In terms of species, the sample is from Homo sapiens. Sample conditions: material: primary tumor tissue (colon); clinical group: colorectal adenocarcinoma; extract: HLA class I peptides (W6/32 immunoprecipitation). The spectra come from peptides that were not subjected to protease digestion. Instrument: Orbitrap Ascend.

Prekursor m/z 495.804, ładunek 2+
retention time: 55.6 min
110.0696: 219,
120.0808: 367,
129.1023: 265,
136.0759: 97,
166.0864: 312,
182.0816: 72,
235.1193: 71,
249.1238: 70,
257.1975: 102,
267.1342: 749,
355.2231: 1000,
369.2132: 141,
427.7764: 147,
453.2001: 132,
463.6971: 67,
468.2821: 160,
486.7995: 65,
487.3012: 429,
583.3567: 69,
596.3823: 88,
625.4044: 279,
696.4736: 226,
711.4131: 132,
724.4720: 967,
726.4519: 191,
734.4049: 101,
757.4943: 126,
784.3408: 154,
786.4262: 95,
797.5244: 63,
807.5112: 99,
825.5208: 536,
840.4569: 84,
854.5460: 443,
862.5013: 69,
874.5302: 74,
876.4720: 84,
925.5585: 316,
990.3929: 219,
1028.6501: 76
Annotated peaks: 166.0864 y1 +F | 267.1342 y2 +T | 734.4049 y7 | 862.5013 y8 +K | 257.1975 b2 +KK | 625.4044 b6 | 724.4720 b7 +V | 825.5208 b8 +T | 249.1238 y2-H2O | 807.5112 b8-H2O | 696.4736 a7 | 797.5244 a8 | 486.7995 precursor-H2O++ | 369.2132 internal PTGL | 468.2821 internal PTGLV | 120.0808 imm F
Possible sequences:
  KKPTGLVTF 99%
PTMs: none | Chemical formula: C47H79N11O12 | Monoisotopic mass: 989.5910 Da | Precursor neutral mass: 989.593 Da | Order not fixed by the main ion series: P3-L6